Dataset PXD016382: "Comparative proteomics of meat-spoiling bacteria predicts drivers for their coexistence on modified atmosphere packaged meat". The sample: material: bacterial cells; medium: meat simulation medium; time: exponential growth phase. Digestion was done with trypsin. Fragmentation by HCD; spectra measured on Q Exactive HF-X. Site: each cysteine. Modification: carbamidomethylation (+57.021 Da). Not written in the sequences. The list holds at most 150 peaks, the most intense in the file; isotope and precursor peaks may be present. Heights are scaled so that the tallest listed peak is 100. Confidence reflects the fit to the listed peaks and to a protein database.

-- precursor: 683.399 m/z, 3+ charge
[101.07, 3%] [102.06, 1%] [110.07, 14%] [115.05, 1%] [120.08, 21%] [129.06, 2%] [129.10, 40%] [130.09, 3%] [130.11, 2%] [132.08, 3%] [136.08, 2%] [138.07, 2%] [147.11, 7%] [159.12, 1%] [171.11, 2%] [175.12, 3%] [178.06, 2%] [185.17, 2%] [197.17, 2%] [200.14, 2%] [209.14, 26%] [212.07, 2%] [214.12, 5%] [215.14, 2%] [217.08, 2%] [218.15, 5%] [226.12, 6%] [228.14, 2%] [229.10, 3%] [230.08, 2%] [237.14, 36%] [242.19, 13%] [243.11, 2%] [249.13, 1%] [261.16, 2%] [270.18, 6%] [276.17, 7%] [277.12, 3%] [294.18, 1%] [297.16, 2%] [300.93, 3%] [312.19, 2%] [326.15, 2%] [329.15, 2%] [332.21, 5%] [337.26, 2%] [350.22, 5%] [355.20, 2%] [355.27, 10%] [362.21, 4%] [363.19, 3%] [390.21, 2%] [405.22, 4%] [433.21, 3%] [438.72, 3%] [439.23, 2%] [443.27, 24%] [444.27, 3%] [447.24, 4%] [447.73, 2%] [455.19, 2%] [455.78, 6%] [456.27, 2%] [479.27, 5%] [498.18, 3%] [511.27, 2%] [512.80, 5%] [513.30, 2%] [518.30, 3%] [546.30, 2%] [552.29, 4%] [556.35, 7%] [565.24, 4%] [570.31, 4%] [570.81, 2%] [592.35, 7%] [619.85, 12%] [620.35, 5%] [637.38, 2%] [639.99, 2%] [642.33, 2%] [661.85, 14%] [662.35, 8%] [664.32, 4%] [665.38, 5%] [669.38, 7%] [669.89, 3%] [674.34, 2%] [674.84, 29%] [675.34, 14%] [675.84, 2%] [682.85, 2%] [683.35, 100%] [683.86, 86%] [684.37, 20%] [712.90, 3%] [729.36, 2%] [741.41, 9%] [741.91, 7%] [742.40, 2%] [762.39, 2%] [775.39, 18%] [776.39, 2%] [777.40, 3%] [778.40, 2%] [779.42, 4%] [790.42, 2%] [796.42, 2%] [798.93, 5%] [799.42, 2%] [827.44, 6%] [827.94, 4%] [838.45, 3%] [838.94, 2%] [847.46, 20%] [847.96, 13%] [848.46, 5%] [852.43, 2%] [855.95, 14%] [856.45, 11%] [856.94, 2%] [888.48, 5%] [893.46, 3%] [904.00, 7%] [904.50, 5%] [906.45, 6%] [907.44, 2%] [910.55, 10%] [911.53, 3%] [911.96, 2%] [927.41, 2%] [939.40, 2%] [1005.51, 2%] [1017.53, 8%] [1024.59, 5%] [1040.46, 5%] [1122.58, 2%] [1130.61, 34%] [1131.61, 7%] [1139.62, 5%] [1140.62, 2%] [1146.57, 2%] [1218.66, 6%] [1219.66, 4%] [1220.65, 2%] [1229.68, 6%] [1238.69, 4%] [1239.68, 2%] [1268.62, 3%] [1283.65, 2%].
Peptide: LKIPTIVHEQNSVAGVTNK
Est. probability: 0.90
Mods: none; Chemical formula: C90H154N26O28; Calculated mass: 2047.1426 Da; Explained intensity: 22%; Bond coverage: 9 of 18; Source protein: UDP-N-acetylglucosamine--N-acetylmuramyl-(pentapeptide) pyrophosphoryl-undecaprenol N-acetylglucosamine transferase (murG, A0A5F0MDH7); Protein's organism: Carnobacterium divergens; Measured neutral mass: 2047.175 Da
Ions assigned:
ion	m/z
Q immonium	101.07
E immonium	102.06
H immonium	110.07
y(1)-H2O	129.10
y(1)-NH3	130.09
y(1)-H2O isotope	130.11
y(1)	147.11
b(4)-NH3(2+)	218.15
internal-VAG	228.14
b(2)	242.19
y(2)	261.16
internal-IPT-H2O	294.18
internal-IPT	312.19
b(3)-H2O	337.26
internal-IVH	350.22
b(3)	355.27
y(3)	362.21
y(4)-H2O	443.27
y(4)-H2O isotope	444.27
internal-IVHE	479.27
y(5)	518.30
b(11)(2+)	637.38
y(12)(2+)	642.33
y(15)-NH3(2+)	790.42
y(15)(2+)	798.93
y(15)(2+) isotope	799.42
y(16)-H2O(2+)	838.45
y(16)-H2O(2+) isotope	838.94
y(16)(2+)	847.46
y(16)(2+) isotope	847.96
y(16)(2+) 2nd isotope	848.46
y(17)(2+)	904.00
y(17)(2+) isotope	904.50
y(12)	1283.65
Probably mixed in: FKEFLNNQGGDGSVVDNPEKLPQAK, charge 4, m/z 683.60; its peaks: b(2) 276.17, b(3) 405.22, b(4) 552.29, y(5) 556.35, b(6) 779.42, b(7) 893.46, y(8) 910.55, y(9) 1024.59, y(10) 1139.62, y(11) 1238.69